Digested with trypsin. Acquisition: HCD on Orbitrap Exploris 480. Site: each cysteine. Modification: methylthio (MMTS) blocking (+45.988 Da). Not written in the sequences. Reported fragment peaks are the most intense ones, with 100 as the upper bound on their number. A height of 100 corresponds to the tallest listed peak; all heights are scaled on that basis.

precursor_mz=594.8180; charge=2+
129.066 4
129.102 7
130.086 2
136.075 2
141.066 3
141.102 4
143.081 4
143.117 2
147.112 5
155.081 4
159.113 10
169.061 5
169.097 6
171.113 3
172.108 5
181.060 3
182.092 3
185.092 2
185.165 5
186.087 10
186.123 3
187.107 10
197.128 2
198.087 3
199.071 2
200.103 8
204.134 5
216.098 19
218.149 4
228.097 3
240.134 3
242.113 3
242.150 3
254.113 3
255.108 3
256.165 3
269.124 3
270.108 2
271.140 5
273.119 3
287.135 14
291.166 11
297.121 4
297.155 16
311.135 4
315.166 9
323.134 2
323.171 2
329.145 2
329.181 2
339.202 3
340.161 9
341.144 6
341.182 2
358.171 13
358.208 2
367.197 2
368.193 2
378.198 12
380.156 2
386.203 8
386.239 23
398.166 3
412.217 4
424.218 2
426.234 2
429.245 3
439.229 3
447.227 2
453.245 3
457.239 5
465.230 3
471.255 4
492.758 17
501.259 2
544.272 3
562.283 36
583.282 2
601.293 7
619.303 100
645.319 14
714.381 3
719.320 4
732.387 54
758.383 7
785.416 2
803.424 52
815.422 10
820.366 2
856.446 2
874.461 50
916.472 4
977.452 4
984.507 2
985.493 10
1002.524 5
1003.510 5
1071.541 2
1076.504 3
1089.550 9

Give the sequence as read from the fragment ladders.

The precursor at m/z 594.8180 with charge 2+ has a neutral mass of 1187.621 Da.

With water plus a proton (19.018) as the starting point, the y ladder from the C-terminus reads:
y1 147.112: +128.094 = K
y2 204.134: +57.022 = G
y3 291.166: +87.032 = S
y4 378.198: +87.032 = S
y5 465.230: +87.032 = S
y6 562.283: +97.053 = P
y7 619.303: +57.020 = G
y8 732.387: +113.084 = L/I
y9 803.424: +71.037 = A
y10 874.461: +71.037 = A
y11 1002.524: +128.063 = Q
y12 1089.550: +87.026 = S
Beyond the last y ion, up to the whole peptide (MH+): 99.08 = V

b series from the N-terminal end, starting value H+ (1.007):
b2 187.107: +186.100 = possibly S + V
b3 315.166: +128.059 = Q
b4 386.203: +71.037 = A
b5 457.239: +71.036 = A
b 985.493: +528.254 = a gap of unknown composition
The gap from the last b ion to the whole peptide (MH+, less water) is 185.13, which corresponds to possibly G + K

VSQAALGPSSSGK is the matched peptide, and its calculated mass is 1187.615 Da. The steps do not tell L from I, so the letters chosen there are not shown by the ladders.

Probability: 90%
Peaks accounted for: [(129.102, "y1-H2O"), (130.086, "y1-NH3"), (143.081, "internal AA"), (143.117, "internal LG-CO"), (147.112, "y1"), (155.081, "internal GP"), (159.113, "a2"), (169.097, "b2-H2O"), (171.113, "internal LG"), (172.108, "internal QA-CO"), (185.092, "internal PS"), (186.123, "y2-H2O"), (187.107, "b2"), (198.087, "internal SQ-H2O"), (200.103, "internal QA"), (204.134, "y2"), (216.098, "internal SQ"), (242.113, "internal GPS"), (242.150, "internal ALG"), (256.165, "internal AAL"), (269.124, "internal SQA-H2O"), (271.140, "internal QAA"), (287.135, "internal SQA"), (291.166, "y3"), (297.155, "b3-H2O"), (315.166, "b3"), (329.145, "internal GPSS"), (339.202, "internal ALGP"), (358.171, "internal SQAA"), (358.208, "a4"), (368.193, "b4-H2O"), (378.198, "y4"), (386.203, "b4"), (429.245, "a5"), (439.229, "b5-H2O"), (457.239, "b5"), (465.230, "y5"), (492.758, "y11-H2O^2"), (544.272, "y6-H2O"), (562.283, "y6"), (601.293, "y7-H2O"), (619.303, "y7"), (714.381, "y8-H2O"), (732.387, "y8"), (785.416, "y9-H2O"), (803.424, "y9"), (856.446, "y10-H2O"), (874.461, "y10"), (984.507, "y11-H2O"), (985.493, "b11"), (1002.524, "y11"), (1071.541, "y12-H2O"), (1089.550, "y12")]